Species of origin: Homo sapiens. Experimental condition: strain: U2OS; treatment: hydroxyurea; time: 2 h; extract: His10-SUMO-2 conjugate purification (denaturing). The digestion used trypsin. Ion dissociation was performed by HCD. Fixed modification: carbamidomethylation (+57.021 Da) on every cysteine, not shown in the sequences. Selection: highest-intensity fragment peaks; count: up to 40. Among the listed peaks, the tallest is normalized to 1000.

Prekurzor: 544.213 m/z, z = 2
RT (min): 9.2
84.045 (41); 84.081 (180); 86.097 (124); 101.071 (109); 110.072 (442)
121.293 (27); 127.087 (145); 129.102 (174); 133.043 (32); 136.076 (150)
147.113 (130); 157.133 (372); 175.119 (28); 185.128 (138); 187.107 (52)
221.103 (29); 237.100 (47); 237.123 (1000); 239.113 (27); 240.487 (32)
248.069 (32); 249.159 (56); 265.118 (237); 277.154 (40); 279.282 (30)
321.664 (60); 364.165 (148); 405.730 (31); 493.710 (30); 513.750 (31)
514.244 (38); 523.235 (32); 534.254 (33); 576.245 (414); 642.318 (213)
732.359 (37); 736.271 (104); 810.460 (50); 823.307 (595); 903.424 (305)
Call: TYSCPDCGK (confidence 0.99)
Mods: only the fixed ones
Formula: C43H66N12O17S2
Neutral mass: 1086.411 Da
Assignments:
m/z 147.113: y1 +K
m/z 364.165: y3 +CG
m/z 576.245: y5 +PD
m/z 736.271: y6 +C
m/z 823.307: y7 +S
m/z 265.118: b2 +TY
m/z 129.102: y1-H2O
m/z 187.107: y2-NH3
m/z 237.123: a2
m/z 248.069: int SC
m/z 84.081: immonium K-NH3
m/z 133.043: immonium C(cam)
m/z 136.076: immonium Y